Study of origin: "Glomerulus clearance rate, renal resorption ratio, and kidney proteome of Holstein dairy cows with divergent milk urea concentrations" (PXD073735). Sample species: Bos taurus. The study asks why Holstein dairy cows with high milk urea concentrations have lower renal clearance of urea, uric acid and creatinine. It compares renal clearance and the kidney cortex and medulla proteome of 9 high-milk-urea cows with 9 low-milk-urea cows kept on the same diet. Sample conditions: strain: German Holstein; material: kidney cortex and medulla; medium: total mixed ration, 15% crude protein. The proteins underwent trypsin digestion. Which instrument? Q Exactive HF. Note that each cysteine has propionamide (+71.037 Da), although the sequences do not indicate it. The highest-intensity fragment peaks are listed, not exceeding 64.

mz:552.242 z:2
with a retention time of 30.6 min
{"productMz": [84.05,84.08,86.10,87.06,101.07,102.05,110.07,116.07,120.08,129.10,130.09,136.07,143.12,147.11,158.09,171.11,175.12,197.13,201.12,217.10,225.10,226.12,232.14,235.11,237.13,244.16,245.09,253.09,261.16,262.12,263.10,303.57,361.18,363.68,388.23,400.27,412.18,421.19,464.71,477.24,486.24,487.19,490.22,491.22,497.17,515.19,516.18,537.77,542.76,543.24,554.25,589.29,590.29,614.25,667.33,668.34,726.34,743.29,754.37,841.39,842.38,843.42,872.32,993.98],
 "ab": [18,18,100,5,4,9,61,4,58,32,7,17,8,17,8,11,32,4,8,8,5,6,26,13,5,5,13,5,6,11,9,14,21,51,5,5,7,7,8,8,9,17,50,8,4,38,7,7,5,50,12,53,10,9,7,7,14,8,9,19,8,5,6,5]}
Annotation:
| m/z | ion |
|---|---|
| 175.12 | y1 |
| 232.14 | y2 |
| 361.18 | y3 |
| 490.22 | y4 |
| 589.29 | y5 |
| 726.34 | y6 |
| 363.68 | y6 2+ |
| 841.39 | y7 |
| 421.19 | y7 2+ |
| 464.71 | y8 2+ |
| 263.10 | b2 |
| 515.19 | b4 |
| 614.25 | b5 |
| 743.29 | b6 |
| 158.09 | y1-NH3 |
| 245.09 | b2-H2O |
| 497.17 | b4-H2O |
| 235.11 | a2 |
| 543.24 | prec-H2O 2+ |
| 225.10 | int(DH-CO) |
| 237.13 | int(HV) |
| 253.09 | int(DH) |
| 84.05 | immonium E-H2O |
| 102.05 | immonium E |
| 110.07 | immonium H |
| 120.08 | immonium F |
Suggested sequence: [Formyl]-FSDHVEEGR
P(correct): 0.90
Other possibilities: none in contention
Modified residues: formylation on the N-terminus
Share of listed intensity explained: 58%
Bond coverage: 8 of 8
Protein: Flavin-containing monooxygenase 3 (FMO3, Q8HYJ9)
Observed mass: 1102.469 Da
Stretches of unproven order: none